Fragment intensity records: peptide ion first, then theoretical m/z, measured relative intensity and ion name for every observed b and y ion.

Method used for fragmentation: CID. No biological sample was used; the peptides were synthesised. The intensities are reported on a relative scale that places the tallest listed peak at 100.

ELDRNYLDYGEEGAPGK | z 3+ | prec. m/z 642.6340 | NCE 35
186.616 2 y4++
204.134 2 y2
215.126 5 y5++
243.134 10 b2
301.187 57 y3
314.656 5 b5++
344.169 12 y7++
358.161 6 b3
372.224 16 y4
396.188 11 b6++
429.246 35 y5
452.730 5 b7++
454.211 27 y9++
510.243 28 b8++
511.725 20 y10++
514.262 31 b4
558.288 38 y6
568.267 18 y11++
591.775 29 b9++
620.286 29 b10++
628.305 94 b5
649.799 4 y12++
684.807 38 b11++
687.331 13 y7
744.352 51 y8
749.328 36 b12++
777.839 25 b13++
784.871 9 y14++
791.368 10 b6
813.358 100 b14++
842.384 29 y15++
861.884 6 b15++
898.926 12 y16++
904.452 4 b7
907.416 37 y9
1019.479 10 b8
1022.443 25 y10
1135.527 4 y11
1182.543 3 b9
1239.564 2 b10

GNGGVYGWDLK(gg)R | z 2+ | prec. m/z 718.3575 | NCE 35
229.093 1 b3
286.115 1 b4
385.183 4 b5
417.257 12 y2
526.270 10 y7++
530.341 30 y3
548.246 4 b6
575.804 7 y8++
604.315 14 y9++
605.268 2 b7
631.302 2 b11++
632.825 31 y10++
645.368 43 y4
689.847 7 y11++
791.347 4 b8
831.447 27 y5
888.469 93 y6
906.374 7 b9
1019.458 3 b10
1051.532 100 y7
1150.600 5 y8
1207.622 1 y9
1261.596 11 b11
1264.643 1 y10

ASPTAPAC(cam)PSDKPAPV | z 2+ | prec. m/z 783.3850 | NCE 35
357.177 1 b4
383.229 3 y4
428.214 15 b5
511.324 2 y5
525.267 2 b6
569.782 10 y11++
596.304 4 b7
605.300 8 y12++
626.351 3 y6
640.801 1 b13++
655.824 1 y13++
676.319 2 b14++
704.350 100 y14++
724.846 11 b15++
747.867 3 y15++
756.334 17 b8
810.436 16 y8
970.466 6 y9
1041.503 2 y10
1055.446 2 b11
1138.556 76 y11
1183.541 4 b12
1209.593 4 y12
1351.631 21 b14

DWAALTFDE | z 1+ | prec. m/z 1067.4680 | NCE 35
373.151 9 b3
410.156 5 y3
444.188 18 b4
511.203 9 y4
557.272 64 b5
624.288 29 y5
658.320 73 b6
695.325 29 y6
766.362 25 y7
805.388 82 b7
920.415 100 b8
952.441 2 y8

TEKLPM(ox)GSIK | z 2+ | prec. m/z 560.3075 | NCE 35
231.098 6 b2
260.197 1 y2
359.193 11 b3
404.250 3 y4
445.262 55 y8++
472.277 50 b4
487.255 1 b9++
509.784 4 y9++
551.286 28 y5
648.339 100 y6
716.365 2 b6
761.423 39 y7
860.418 2 b8
889.518 20 y8
973.502 5 b9

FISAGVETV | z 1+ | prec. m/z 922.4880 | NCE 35
348.192 4 b3
447.245 2 y4
476.250 5 b5
504.266 5 y5
575.304 53 y6
662.336 52 y7
704.361 58 b7
775.420 3 y8
805.409 100 b8

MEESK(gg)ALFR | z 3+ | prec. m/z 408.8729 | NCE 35
175.119 7 y1
218.139 5 y3++
253.658 6 y4++
261.090 33 b2
322.187 98 y2
360.155 20 b5++
374.727 18 y5++
390.133 100 b3
395.674 35 b6++
418.243 13 y6++
435.271 92 y3
452.216 26 b7++
477.165 12 b4
482.764 25 y7++
506.309 91 y4
525.750 2 b8++
547.285 62 y8++
719.303 5 b5
790.340 6 b6

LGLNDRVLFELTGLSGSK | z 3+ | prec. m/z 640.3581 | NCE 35
234.145 1 y2
284.197 1 b3
291.166 7 y3
325.179 3 y7++
378.198 15 y4
381.721 5 y8++
384.722 3 b7++
398.240 1 b4
441.264 11 b8++
446.243 2 y9++
491.282 12 y5
513.267 3 b5
514.798 21 b9++
519.777 14 y10++
548.304 86 y6
576.319 2 y11++
579.319 100 b10++
625.853 2 y12++
649.352 66 y7
669.368 4 b6
686.385 28 b12++
703.904 4 y13++
714.896 13 b13++
761.417 4 y14++
762.436 40 y8
768.436 15 b7
771.438 14 b14++
814.954 15 b15++
818.439 10 y15++
843.465 2 b16++
874.981 11 y16++
881.520 23 b8
886.981 8 b17++
891.478 20 y9
903.491 17 y17++
1028.589 8 b9
1038.547 17 y10
1151.631 1 y11
1157.631 10 b10
1270.715 1 b11